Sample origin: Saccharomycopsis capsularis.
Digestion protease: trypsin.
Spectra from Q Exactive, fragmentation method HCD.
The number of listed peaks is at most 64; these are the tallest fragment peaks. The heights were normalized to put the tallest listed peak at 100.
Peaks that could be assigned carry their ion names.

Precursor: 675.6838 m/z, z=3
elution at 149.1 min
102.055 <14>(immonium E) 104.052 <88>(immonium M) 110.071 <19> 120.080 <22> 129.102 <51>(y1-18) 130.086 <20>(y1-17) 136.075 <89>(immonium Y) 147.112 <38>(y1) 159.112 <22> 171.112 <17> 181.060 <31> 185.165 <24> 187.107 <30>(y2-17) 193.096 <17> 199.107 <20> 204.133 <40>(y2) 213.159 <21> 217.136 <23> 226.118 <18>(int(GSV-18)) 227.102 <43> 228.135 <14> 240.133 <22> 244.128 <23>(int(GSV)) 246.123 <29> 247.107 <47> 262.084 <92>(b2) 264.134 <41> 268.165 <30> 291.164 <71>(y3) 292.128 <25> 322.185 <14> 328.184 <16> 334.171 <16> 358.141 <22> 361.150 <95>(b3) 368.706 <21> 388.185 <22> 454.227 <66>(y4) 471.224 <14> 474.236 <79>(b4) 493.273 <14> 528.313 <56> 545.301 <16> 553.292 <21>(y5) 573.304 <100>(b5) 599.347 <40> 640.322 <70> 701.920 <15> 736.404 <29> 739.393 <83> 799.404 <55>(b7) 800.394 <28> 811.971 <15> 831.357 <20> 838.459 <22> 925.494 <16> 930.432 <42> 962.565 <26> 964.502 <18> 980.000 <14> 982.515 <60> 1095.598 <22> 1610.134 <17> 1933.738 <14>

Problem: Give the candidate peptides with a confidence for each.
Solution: NM(ox)VIVPEM(ox)IGSVIGVYSGK
Posterior probability: 99%

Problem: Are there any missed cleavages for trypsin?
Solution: Missed sites: 0.

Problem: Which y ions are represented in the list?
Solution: y1, y2, y3, y4 and y5.

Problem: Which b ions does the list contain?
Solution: b2, b3, b4, b5 and b7.